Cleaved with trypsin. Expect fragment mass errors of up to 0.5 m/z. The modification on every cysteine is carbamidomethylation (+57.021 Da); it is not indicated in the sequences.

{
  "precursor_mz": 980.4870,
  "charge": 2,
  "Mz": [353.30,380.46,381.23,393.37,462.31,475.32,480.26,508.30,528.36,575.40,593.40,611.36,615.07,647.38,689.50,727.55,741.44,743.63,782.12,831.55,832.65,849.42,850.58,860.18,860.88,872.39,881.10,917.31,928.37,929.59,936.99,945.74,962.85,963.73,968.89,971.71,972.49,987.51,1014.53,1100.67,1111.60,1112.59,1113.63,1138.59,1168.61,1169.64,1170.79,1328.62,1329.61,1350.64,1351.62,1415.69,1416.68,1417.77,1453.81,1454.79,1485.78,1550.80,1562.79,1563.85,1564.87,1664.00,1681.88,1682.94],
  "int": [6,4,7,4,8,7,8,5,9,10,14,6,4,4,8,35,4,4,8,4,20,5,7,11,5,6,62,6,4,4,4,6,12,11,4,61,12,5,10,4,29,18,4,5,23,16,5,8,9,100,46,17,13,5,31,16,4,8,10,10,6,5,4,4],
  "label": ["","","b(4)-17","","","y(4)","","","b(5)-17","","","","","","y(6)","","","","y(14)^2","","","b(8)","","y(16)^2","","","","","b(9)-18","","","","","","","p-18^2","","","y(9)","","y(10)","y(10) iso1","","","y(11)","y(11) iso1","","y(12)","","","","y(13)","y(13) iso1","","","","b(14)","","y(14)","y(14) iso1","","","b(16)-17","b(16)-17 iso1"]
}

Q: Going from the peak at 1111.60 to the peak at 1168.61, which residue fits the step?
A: Measured gap 57.01 versus residue mass 57.02: a match to glycine (G).

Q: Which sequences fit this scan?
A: QIGVFSCGPPPMTLNVDK
ID confidence: 99%

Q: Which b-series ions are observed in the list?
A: b8 and b14.

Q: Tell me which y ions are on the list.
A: y4, y6, y9, y10, y11, y12, y13, y14 and y16.

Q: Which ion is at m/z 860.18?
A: The ion at m/z 860.18 is y(16)^2, corresponding to the last 16 residues (GVFSCGPPPMTLNVDK), charge 2+.